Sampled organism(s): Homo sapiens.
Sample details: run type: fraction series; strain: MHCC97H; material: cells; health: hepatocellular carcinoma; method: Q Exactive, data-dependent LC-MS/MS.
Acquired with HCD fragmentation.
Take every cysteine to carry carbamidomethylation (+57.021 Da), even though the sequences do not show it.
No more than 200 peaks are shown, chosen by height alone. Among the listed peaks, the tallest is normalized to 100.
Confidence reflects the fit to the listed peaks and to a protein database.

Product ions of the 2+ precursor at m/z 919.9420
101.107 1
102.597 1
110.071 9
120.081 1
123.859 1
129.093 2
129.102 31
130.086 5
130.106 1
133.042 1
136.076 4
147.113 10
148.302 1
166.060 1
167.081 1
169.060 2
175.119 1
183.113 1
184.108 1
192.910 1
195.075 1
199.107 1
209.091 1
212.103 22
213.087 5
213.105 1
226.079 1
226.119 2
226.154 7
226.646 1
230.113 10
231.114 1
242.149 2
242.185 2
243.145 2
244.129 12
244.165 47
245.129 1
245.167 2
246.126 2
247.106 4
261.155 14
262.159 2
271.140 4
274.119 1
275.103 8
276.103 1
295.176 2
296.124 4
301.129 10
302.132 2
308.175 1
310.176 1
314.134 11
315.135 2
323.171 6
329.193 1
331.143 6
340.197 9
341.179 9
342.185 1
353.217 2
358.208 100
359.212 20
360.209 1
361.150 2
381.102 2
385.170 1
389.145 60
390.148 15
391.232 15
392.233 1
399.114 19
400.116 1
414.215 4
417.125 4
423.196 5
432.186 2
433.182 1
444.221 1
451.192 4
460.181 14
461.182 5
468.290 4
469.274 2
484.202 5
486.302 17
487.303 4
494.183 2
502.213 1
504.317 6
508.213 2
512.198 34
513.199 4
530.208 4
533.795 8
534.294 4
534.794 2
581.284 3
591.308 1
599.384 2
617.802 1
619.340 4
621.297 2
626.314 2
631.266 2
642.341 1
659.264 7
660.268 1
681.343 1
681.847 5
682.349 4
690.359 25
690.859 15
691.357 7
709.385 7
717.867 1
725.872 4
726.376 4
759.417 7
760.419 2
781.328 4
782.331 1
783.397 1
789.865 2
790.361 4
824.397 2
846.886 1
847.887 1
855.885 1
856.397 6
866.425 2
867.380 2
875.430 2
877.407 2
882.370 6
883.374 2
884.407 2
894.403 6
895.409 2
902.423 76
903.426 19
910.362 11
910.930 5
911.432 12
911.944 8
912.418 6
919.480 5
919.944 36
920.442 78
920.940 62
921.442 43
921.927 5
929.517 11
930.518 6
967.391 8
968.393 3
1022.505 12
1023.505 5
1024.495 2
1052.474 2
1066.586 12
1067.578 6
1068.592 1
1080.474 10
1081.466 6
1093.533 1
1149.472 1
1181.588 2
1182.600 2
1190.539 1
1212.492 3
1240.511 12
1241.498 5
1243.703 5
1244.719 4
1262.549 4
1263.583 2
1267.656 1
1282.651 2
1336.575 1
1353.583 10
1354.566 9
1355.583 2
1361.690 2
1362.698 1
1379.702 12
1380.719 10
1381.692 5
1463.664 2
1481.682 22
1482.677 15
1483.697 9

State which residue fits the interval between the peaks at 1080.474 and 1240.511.
The spacing of 160.037 matches cysteine (C) with carbamidomethylation, whose residue mass is 160.031.

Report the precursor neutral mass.
1837.869 Da, the result of (m/z minus 1.00728) times 2.

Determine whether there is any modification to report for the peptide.
Modified: yes (cyclisation to pyroglutamate on the N-terminus).

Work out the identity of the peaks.
147.113 = y1; 261.155 = y2; 358.208 = y3; 486.302 = y4; 599.384 = y5; 759.417 = y6; 929.517 = y8; 1066.586 = y9; 533.795 = y9²⁺; 591.308 = y10²⁺; 1282.651 = y11; 1379.702 = y12; 690.359 = y12²⁺; 725.872 = y13²⁺; 275.103 = b2; 389.145 = b3; 460.181 = b4; 910.362 = b8; 967.391 = b9; 484.202 = b9²⁺; 1080.474 = b10; 1240.511 = b11; 1353.583 = b12; 1481.682 = b13; 789.865 = b14²⁺; 846.886 = b15²⁺; 129.102 = y1-H2O; 130.086 = y1-NH3; 243.145 = y2-H2O; 244.129 = y2-NH3; 340.197 = y3-H2O; 341.179 = y3-NH3; 468.290 = y4-H2O; 469.274 = y4-NH3; 1361.690 = y12-H2O; 681.343 = y12-H2O²⁺; 681.847 = y12-NH3²⁺; 1336.575 = b12-NH3; 1463.664 = b13-H2O; 247.106 = a2; 361.150 = a3; 432.186 = a4; 882.370 = a8; 1052.474 = a10; 910.930 = precursor-H2O²⁺; 911.432 = precursor-NH3²⁺; 919.944 = precursor²⁺; 184.108 = internal-PN-CO; 199.107 = internal-PT; 212.103 = internal-PN; 226.154 = internal-KP; 242.185 = internal-IK; 246.126 = internal-LC-CO; 274.119 = internal-LC; 296.124 = internal-PTD-H2O; 314.134 = internal-PTD; 331.143 = internal-GLC; 385.170 = internal-APTD; 423.196 = internal-DHGL; 451.192 = internal-PTDH; 508.213 = internal-PTDHG; 621.297 = internal-PTDHGL; 101.107 = imm. K; 110.071 = imm. H; 133.042 = imm. C(cam); 136.076 = imm. Y; 130.106 = y1-H2O M+1; 213.105 = internal-PN M+1; 262.159 = y2 M+1; 276.103 = b2 M+1; 315.135 = internal-PTD M+1; 342.185 = y3-NH3 M+1; 359.212 = y3 M+1; 390.148 = b3 M+1; 461.182 = b4 M+1; 487.303 = y4 M+1; 534.294 = y9²⁺ M+1; 534.794 = y9²⁺ M+2; 682.349 = y12-NH3²⁺ M+1; 690.859 = y12²⁺ M+1; 691.357 = y12²⁺ M+2; 726.376 = y13²⁺ M+1; 760.419 = y6 M+1; 883.374 = a8 M+1; 920.442 = precursor²⁺ M+1; 920.940 = precursor²⁺ M+2; 921.442 = precursor²⁺ M+3; 930.518 = y8 M+1; 968.393 = b9 M+1; 1362.698 = y12-H2O M+1; 1482.677 = b13 M+1

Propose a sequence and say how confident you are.
(pyro)-QYNAPTDHGLCIKPNK 0.99